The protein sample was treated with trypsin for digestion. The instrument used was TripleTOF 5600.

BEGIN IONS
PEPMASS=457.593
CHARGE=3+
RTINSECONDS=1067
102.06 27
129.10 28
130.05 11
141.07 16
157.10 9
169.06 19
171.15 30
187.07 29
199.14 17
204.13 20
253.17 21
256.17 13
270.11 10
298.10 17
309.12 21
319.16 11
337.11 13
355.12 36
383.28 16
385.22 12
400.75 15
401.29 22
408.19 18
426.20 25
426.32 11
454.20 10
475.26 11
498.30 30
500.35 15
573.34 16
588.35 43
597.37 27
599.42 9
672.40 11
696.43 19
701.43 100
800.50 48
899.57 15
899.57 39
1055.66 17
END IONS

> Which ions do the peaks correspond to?
204.13: y2 | 319.16: y3 | 475.26: y4 | 588.35: y5 | 701.43: y6 | 800.50: y7 | 400.75: y7++ | 899.57: y8 | 1055.66: y10 | 187.07: b2 | 129.10: y1-H2O | 169.06: b2-H2O | 298.10: b3-H2O | 355.12: b4-H2O | 454.20: b5-H2O | 102.06: a1 | 171.15: internal-VV-CO | 199.14: internal-VV | 256.17: internal-GVV | 383.28: internal-LLR | 498.30: internal-LLRN[Deamidated]

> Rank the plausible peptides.
EGEGVVVLLRN[Deamidated]GK
ID confidence: 99%
Alternatives: n/a

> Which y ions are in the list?
y2, y3, y4, y5, y6, y7, y8 and y10.